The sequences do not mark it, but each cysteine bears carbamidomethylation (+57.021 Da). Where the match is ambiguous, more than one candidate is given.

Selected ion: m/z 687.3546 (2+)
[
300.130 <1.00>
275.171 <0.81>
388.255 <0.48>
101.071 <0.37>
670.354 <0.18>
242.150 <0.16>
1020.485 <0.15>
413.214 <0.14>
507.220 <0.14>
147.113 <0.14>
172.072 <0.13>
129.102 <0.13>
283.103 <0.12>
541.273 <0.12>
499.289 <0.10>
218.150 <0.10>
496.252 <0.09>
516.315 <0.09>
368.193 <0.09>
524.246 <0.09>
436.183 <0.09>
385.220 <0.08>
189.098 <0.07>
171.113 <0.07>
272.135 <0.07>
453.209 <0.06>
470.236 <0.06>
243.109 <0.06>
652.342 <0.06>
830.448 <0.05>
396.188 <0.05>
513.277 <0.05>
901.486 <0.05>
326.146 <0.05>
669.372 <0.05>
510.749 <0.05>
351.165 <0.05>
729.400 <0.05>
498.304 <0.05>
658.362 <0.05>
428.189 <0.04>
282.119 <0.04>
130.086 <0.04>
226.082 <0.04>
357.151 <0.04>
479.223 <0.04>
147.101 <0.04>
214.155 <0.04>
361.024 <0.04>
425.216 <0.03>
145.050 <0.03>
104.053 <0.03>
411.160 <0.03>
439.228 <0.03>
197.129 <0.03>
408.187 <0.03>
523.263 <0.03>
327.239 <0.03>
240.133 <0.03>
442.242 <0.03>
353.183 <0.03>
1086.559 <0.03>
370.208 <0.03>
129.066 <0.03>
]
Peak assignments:
- y8, 658.362
- y9, 729.400
- y10, 830.448
- y11, 901.486
- y14, 1086.559
- y6-NH3, 513.277
- y11-H2O²⁺, 442.242
- a2, 129.102
- Imm-M, 104.053
Best candidate: GVMGGAATAGAGVAAGR
Posterior probability: 0.90
Runners-up: nothing close
Modifications: none
Elemental formula: C55H96N20O19S
Theoretical neutral mass: 1372.6881 Da
Intensity explained: 7%
From protein: EF-hand domain-containing protein (CHLRE_16g693204v5, A0A2K3CSE6)
Stretches of unproven order: G1-M3, G4-A6, G10-R17

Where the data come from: Species: Chlamydomonas reinhardtii. Experimental condition: strain: 21gr (CC-1690, mt+); genotype: wild type; material: cilia. The protease here was trypsin. How were the spectra acquired? On Q Exactive HF, using HCD.